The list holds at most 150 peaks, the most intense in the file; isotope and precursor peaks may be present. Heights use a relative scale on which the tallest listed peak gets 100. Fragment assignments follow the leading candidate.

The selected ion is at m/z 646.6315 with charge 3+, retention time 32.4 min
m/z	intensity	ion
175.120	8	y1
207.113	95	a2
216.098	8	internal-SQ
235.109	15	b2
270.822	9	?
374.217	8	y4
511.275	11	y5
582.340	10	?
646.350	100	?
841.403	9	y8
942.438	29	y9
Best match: SFTGSQAGM(+15.99)ITDSQHGAAR
P(correct): 90%
Lower-ranked matches: none in contention
Backbone bonds with an ion: 6 of 18 | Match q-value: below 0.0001 | Protein: Aspartate kinase (NMQ05_13965, A0ACD4B3Z8) | Location: 94-112 | Measured neutral mass: 1936.873 Da | Residues the ladder does not order: S1-F2, T3-I10, D12-Q14, G16-A18

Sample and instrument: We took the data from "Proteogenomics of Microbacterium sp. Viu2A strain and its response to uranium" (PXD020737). Organism(s): Microbacterium sp. Cleavage enzyme: trypsin. Source instrument: Q Exactive HF.